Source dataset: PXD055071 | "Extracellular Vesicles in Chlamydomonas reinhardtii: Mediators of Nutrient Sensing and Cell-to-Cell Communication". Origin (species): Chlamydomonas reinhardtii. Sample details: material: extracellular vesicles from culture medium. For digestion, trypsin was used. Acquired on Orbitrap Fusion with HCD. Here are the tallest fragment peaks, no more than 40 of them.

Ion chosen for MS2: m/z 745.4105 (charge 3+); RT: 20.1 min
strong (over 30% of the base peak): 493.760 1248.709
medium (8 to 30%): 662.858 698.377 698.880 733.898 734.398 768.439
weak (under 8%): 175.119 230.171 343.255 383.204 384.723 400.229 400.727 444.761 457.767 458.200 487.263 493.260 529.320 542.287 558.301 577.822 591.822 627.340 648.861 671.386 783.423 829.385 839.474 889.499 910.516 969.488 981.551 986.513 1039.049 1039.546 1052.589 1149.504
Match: (+229.16)-IADRDADPVAAAAPLASPQR (0.99)
Modifications: a TMT 6/10/11-plex tag on the N-terminus; Chemical formula: C93[13C]4H161N28[15N]O31; Calculated mass: 2233.2018 Da; Bonds covered: 15 of 19; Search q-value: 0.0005; Source protein: SAC domain-containing protein (CHLRE_09g388750v5, A0A2K3DDN4); Residues: 150-169; Precursor neutral mass: 2233.210 Da; Residues the ladder does not order: A2-D3, R4-D5, A6-D7, P18-Q19
Interpreted peaks: y1 (175.119); cleaved tag (230.171); b1 (343.255); y3-NH3 (383.204); y7++ (384.723); y3 (400.229); b5++ (400.727); int(ADRD) (458.200); y4 (487.263); b7++ (493.760); b3 (529.320); b8++ (542.287); y5 (558.301); b9++ (591.822); b10++ (627.340); b11++ (662.858); y6 (671.386); b12++ (698.377); b12++ M+1 (698.880); b13++ (733.898); b13++ M+1 (734.398); y7 (768.439); b5-NH3 (783.423); y8 (839.474); y9 (910.516); b7-NH3 (969.488); y10 (981.551); b7 (986.513); y11 (1052.589); y13 (1248.709)